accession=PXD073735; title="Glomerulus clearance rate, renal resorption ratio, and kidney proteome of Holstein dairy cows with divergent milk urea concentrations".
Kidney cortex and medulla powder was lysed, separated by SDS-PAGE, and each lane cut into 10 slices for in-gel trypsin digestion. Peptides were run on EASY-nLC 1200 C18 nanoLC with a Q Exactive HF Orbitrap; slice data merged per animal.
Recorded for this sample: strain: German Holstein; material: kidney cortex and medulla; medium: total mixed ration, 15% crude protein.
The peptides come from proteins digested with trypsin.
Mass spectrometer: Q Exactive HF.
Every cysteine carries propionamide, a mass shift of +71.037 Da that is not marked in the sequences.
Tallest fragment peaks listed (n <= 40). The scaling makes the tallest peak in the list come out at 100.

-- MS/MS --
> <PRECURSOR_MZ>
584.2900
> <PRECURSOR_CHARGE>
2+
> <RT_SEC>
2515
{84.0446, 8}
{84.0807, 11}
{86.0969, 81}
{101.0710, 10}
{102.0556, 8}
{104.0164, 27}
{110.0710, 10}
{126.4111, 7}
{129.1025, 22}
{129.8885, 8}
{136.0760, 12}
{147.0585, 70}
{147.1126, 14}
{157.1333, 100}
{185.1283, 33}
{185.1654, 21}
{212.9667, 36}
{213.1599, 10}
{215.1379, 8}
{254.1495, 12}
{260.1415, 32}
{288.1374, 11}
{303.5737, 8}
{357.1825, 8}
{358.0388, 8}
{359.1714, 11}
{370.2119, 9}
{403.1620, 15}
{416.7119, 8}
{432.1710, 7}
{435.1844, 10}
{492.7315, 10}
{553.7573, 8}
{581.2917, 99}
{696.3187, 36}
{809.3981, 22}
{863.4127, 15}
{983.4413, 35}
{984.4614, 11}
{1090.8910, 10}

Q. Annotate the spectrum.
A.
y_1 +K	147.1126
y_5	581.2917
y_6 +D	696.3187
y_7 +I	809.3981
y_8 +C	983.4413
b_2 +AI	185.1283
b_3 +C	359.1714
y_1-H2O	129.1025
a_2	157.1333
internal-IC-CO	260.1415
internal-IC	288.1374
internal-CID	403.1620
internal-PSYS	435.1844
imm. K-NH3	84.0807
imm. L/I	86.0969
imm. Y	136.0760

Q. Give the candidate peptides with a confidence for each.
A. AICIDPSYSK, probability 0.99

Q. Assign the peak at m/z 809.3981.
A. The signal at m/z 809.3981 is annotated y_7: the last 7 residues (IDPSYSK), charge 1+.